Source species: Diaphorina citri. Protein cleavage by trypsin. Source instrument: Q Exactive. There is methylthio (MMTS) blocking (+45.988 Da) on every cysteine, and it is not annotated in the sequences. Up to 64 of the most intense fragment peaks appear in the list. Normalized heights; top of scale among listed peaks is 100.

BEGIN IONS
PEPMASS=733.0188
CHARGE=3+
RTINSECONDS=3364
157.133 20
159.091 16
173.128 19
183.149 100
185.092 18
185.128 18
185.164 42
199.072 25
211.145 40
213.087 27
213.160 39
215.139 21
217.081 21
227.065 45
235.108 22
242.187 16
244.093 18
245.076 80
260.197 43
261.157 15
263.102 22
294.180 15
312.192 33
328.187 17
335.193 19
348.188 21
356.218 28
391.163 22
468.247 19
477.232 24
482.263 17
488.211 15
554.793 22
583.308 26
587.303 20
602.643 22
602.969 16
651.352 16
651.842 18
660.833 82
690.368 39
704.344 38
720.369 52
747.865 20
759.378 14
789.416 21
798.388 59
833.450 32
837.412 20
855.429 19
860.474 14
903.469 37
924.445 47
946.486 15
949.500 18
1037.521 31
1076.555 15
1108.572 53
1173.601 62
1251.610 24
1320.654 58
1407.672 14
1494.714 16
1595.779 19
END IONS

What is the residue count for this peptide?
Peptide length = 19 residues.

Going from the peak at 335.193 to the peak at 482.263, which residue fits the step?
gap=147.070; residue=phenylalanine (F); residue mass=147.068

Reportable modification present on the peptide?
No modifications to list.

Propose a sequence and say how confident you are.
EDFPITSSPDFQIHTFSTK (confident, 99%)

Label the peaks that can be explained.
217.081 [a2]; 227.065 [b2-H2O]; 245.076 [b2]; 294.180 [int(PIT-H2O)]; 312.192 [int(PIT)]; 335.193 [y3]; 391.163 [int(DFQ)]; 482.263 [y4]; 488.211 [int(PDFQ)]; 554.793 [y9^2]; 583.308 [y5]; 602.643 [y16^3]; 660.833 [y11^2]; 704.344 [y12^2]; 720.369 [y6]; 747.865 [y13^2]; 798.388 [y14^2]; 833.450 [y7]; 903.469 [y16^2]; 1108.572 [y9]; 1320.654 [y11]; 1407.672 [y12]; 1494.714 [y13]; 1595.779 [y14]